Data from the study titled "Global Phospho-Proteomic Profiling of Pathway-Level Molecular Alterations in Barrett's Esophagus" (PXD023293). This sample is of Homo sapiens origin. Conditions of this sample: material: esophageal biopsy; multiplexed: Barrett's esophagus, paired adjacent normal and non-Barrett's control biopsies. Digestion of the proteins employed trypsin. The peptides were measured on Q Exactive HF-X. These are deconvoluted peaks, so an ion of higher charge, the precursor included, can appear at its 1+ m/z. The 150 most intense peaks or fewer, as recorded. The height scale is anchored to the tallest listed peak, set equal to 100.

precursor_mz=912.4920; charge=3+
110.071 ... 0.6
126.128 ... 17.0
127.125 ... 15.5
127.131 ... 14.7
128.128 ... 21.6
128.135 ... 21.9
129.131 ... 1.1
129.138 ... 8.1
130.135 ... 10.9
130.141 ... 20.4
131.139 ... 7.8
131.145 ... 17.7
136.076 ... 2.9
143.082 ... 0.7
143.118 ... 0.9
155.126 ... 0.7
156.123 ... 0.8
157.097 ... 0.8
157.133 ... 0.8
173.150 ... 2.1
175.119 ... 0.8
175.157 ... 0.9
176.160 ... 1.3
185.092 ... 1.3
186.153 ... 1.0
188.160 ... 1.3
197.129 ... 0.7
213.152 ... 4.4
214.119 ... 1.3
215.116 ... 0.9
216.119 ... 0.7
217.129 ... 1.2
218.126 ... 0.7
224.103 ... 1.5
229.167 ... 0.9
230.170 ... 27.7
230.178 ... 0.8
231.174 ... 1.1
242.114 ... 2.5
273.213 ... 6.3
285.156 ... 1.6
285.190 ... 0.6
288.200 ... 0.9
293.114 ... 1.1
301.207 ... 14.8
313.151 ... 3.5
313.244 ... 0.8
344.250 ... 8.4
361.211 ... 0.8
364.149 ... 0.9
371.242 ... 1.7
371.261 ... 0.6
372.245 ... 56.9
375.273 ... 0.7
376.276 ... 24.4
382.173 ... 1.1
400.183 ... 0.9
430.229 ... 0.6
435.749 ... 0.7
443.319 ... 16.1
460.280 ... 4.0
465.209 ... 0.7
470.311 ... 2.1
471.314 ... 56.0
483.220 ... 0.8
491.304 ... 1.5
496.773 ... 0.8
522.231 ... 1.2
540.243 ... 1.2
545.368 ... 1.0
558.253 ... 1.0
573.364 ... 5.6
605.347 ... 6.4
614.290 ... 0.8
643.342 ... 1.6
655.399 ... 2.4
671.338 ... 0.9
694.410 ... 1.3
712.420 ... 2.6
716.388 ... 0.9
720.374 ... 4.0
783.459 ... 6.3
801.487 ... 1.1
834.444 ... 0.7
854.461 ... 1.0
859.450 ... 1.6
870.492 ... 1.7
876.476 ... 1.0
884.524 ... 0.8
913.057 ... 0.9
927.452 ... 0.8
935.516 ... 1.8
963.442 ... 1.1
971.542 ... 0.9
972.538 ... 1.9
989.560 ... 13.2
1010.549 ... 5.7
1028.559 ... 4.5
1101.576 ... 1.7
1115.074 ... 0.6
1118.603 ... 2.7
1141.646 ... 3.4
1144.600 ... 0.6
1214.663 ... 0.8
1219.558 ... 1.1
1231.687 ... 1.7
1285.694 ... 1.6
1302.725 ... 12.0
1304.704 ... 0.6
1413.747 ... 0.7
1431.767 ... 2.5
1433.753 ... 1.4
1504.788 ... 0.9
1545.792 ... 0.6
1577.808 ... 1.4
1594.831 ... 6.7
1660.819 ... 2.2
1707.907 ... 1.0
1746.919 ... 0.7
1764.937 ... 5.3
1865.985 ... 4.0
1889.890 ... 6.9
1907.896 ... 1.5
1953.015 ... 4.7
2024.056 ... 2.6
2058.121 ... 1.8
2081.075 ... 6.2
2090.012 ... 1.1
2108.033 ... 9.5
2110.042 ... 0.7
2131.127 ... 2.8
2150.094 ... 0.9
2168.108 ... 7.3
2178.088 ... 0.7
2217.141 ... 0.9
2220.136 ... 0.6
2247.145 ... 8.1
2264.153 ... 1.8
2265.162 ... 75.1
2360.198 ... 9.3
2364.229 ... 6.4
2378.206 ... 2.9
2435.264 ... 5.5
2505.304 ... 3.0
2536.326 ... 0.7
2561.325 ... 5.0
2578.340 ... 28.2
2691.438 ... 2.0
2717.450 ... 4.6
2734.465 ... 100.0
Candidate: (+229.16)-AAVPSGASTGIYEALELRDNDK(+229.16), probability 99%
Mods: a TMT 6/10/11-plex tag on the N-terminus and a TMT 6/10/11-plex tag on K22
Calculated monoisotopic mass: 2734.4543 Da
Explained intensity: 72%
Taxon: Homo sapiens
Residues whose order the peaks leave open: none
Peak annotations: y19 2265.162, b2 372.245, b3 471.314, tag ion 230.170, y1 376.276, tag reporter 128.135, tag reporter 128.128, tag reporter 130.141, tag reporter 131.145, tag reporter 126.128, a3 443.319, tag reporter 127.125, b1 301.207, tag reporter 127.131, y6 989.560, y9 1302.725, tag reporter 130.135, b21 2360.198, a2 344.250, tag reporter 129.138, y19-18 2247.145, tag reporter 131.139, y18 2168.108, y11 1594.831, y3 605.347, y20 2364.229, a1 273.213, b7 783.459, y17 2081.075, b10-18 1010.549, y21 2435.264, y13 1764.937, y15 1953.015, b10 1028.559, y4 720.374, y14 1865.985, PSGA internal 313.151, b11 1141.646, imm(Y) 136.076, b19 2131.127, y7 1118.603, b6 712.420, y16 2024.056, y10 1431.767, PSG internal 242.114, b5 655.399, y6-17 972.538, b8 870.492, y7-17 1101.576, y8 1231.687, y5-17 859.450, y9-17 1285.694, PSG-18 internal 224.103, y2 491.304, b13 1433.753, y11-17 1577.808, PS internal 185.092, b6-18 694.410, tag reporter 129.131, YE internal 293.114, tag ion+i 231.174, y12 1707.907, y12^2 854.461, y5 876.476, y18-18 2150.094, y10^2 716.388, YEA internal 364.149, PSGAS internal 400.183, b14 1504.788, b9 971.542, y8-17 1214.663, PS-28 internal 157.097, VP internal 197.129, b16 1746.919, y10-18 1413.747, b12 1304.704, y5-17^2 430.229